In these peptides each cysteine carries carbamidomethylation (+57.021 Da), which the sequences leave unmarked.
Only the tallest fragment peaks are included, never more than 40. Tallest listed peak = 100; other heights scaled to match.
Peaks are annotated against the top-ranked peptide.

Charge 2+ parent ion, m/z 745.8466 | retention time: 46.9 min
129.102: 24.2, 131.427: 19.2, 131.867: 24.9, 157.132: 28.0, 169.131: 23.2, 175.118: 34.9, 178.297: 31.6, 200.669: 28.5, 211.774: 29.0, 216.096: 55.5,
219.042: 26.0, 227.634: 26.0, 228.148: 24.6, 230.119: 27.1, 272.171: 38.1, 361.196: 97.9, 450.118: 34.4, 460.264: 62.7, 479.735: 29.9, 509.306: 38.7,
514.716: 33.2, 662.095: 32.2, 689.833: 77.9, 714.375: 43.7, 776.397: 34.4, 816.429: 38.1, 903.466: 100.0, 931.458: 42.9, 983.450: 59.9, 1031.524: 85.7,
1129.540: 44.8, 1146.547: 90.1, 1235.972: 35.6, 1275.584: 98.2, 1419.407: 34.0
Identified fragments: 175.118 -> y(1) +R, 361.196 -> y(2) +W, 460.264 -> y(3) +V, 816.429 -> y(6) +DQL, 903.466 -> y(7) +S, 1031.524 -> y(8) +Q, 1146.547 -> y(9) +D, 1275.584 -> y(10) +E, 216.096 -> b(2) +TN
Candidate: TNEDQSDQLVWR
Conf.: firm
Runners-up: n/a
PTMs: none
Calculated monoisotopic mass: 1489.6797 Da
Precursor error: -0.7 ppm
From protein: Copine-6 (CPNE6, O95741)
Protein positions: 181-192
Organism: Homo sapiens

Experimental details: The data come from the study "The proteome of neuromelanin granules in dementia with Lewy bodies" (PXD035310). This sample is of Homo sapiens origin. Exploratory study of the proteome of neuromelanin granules and the surrounding substantia nigra tissue, isolated by laser microdissection from post-mortem brains of dementia with Lewy bodies cases and healthy controls. Global label-free data-dependent proteomics was validated by targeted parallel reaction monitoring. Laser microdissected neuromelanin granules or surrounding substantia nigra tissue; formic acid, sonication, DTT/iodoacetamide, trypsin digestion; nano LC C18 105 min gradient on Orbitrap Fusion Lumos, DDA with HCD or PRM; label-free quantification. Peptides were generated by digestion with trypsin. Instrument: Orbitrap Fusion Lumos (fragmentation by HCD).